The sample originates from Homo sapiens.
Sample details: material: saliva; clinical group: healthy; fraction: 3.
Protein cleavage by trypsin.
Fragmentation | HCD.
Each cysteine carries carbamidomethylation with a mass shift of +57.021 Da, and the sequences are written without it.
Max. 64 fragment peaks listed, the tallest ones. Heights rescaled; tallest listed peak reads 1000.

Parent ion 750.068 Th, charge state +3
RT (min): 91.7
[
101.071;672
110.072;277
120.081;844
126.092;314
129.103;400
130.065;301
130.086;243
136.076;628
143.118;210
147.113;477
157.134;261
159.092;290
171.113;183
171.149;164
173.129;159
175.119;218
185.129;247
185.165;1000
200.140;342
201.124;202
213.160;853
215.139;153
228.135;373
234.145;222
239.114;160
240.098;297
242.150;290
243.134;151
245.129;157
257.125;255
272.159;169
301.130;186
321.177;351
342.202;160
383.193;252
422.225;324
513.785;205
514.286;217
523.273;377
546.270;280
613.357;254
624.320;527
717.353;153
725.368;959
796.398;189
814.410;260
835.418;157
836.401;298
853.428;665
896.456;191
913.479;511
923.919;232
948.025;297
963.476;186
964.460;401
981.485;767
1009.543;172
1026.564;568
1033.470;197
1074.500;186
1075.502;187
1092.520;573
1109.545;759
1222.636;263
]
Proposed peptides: {"VLETK(ac)WNLLQQQTTTTSSK": "toss-up, 60%", "(ac)-VLETKWNLLQQQTTTTSSK": "toss-up, 40%"}
Species: Homo sapiens
Observed mass: 2247.182 Da
Fragment ions, assuming the first:
101.071	imm Q
126.092	imm K(ac)-17
129.103	y1-18
130.086	y1-17
143.118	imm K(ac)
147.113	y1
159.092	imm W
185.165	a2
200.140	NL-28 internal
213.160	b2
215.139	LE-28 internal
228.135	NL internal
234.145	y2
242.150	LQ internal
243.134	LE internal
257.125	QQ internal
272.159	TK(ac) internal
301.130	WN internal
321.177	y3
342.202	b3
422.225	y4
513.785	b8(2+)
514.286	LETK(ac) internal
523.273	y5
546.270	y10-18(2+)
613.357	b5
624.320	y6
725.368	y7
835.418	y8-18
836.401	y8-17
853.428	y8
896.456	b7-17
913.479	b7
963.476	y9-18
964.460	y9-17
981.485	y9
1009.543	b8-17
1026.564	b8
1092.520	y10-17
1109.545	y10
1222.636	y11